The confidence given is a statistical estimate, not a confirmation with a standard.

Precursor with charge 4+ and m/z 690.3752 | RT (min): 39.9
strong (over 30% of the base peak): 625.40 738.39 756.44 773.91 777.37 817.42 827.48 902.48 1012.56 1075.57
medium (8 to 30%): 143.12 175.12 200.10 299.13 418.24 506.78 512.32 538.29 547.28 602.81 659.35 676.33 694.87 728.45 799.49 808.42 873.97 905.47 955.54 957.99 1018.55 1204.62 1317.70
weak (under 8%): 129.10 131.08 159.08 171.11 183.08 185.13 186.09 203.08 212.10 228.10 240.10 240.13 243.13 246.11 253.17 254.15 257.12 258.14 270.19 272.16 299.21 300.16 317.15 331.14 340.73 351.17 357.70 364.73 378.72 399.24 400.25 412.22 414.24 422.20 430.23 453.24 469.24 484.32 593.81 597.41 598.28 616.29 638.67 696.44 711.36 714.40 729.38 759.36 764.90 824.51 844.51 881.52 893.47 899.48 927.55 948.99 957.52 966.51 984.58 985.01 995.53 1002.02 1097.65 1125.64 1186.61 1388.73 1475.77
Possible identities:
  LRELLMAQGLSASALEGLKTEEGSVR | confident, 99%
Theoretical neutral mass: 2757.4695 Da
Precursor error: +0.8 ppm
Backbone bonds with an ion: 22 of 25
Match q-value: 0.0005
Source protein: Kinesin-like protein KIF1C (KIF1C, O43896)
Position in protein: 373-398
Residues whose order the peaks leave open: L1-R2, G23-V25
Peak labels:
131.08,internal-SA-CO
143.12,internal-GL-CO
159.08,internal-SA
171.11,internal-GL
175.12,y1
185.13,internal-AL
186.09,internal-QG
200.10,internal-AQ
203.08,internal-MA
228.10,internal-SAS-H2O
240.13,internal-GLS-H2O
243.13,internal-EL
246.11,internal-SAS
253.17,b2-NH3
254.15,internal-LSA-H2O
257.12,internal-AQG
258.14,internal-GLS
270.19,b2
272.16,internal-LSA
299.21,internal-GLK
300.16,internal-LEG
317.15,internal-SASA
331.14,internal-MAQ
378.72,b6++
399.24,b3
414.24,b7++
418.24,y4
453.24,y8++
484.32,a4
506.78,b9++
512.32,b4
538.29,y10++
547.28,y5
593.81,y11-H2O++
597.41,a5
602.81,y11++
625.40,b5
659.35,y12++
676.33,y6
694.87,y13++
728.45,a6
729.38,y14-H2O++
738.39,y14++
756.44,b6
759.36,y7-H2O
764.90,y15-H2O++
773.91,y15++
777.37,y7
799.49,a7
808.42,y16-H2O++
817.42,y16++
827.48,b7
873.97,y17++
893.47,y18-H2O++
902.48,y18++
905.47,y8
927.55,a8
955.54,b8
957.99,y19-NH3++
966.51,y19++
995.53,b9-NH3
1002.02,y20++
1012.56,b9
1018.55,y9
1075.57,y10
1097.65,a10
1125.64,b10
1186.61,y11-H2O
1204.62,y11
1317.70,y12
1388.73,y13
1475.77,y14

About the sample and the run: Cleavage enzyme: trypsin. Recorded on Orbitrap Fusion.